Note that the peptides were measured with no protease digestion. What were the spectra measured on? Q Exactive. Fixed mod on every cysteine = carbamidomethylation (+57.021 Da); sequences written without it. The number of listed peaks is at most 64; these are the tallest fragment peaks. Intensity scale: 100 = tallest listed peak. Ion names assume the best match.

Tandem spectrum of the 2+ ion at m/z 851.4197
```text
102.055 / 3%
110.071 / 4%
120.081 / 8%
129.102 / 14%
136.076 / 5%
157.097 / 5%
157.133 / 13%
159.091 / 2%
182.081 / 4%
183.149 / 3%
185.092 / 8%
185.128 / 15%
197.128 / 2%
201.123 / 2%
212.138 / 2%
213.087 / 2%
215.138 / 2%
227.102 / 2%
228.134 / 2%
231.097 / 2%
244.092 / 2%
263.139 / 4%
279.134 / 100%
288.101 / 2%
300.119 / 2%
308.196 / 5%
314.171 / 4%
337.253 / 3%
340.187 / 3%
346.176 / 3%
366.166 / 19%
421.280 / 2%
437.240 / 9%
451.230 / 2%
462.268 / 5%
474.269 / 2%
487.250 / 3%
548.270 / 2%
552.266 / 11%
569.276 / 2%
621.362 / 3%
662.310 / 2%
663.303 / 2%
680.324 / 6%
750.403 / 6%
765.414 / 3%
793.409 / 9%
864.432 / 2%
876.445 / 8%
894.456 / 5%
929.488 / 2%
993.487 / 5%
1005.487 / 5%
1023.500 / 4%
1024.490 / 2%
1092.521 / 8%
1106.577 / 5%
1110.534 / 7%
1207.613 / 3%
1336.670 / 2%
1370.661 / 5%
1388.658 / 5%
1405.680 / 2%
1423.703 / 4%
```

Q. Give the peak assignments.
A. {"y2": 279.134, "y3": 366.166, "b2": 185.128, "a2": 157.133, "internal PPLED": 552.266, "internal LEPP": 437.240, "internal SP": 185.092, "internal PPLEDQ": 680.324, "b7": 750.403, "internal SP-28": 157.097, "imm Y": 136.076, "b9": 993.487, "b10": 1106.577, "y12": 1388.658, "internal PPL": 308.196, "y1": 182.081, "b13": 1423.703, "b3": 314.171, "imm E": 102.055, "b11": 1207.613, "internal LEP": 340.187, "b6": 621.362, "internal EP": 227.102, "b13-18": 1405.680, "b12": 1336.670, "internal TE": 231.097, "internal TE-18": 213.087, "internal LT": 215.138, "internal DQ": 244.092, "internal LT-18": 197.128}

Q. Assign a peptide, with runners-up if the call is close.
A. ALEPPLEDQLTESPY
ID confidence: strong, 90%

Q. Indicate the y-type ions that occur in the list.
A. y1, y2, y3 and y12.

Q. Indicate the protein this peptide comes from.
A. Unconventional myosin-VIIb (Myo7b, Q99MZ6), residues 1592 to 1606.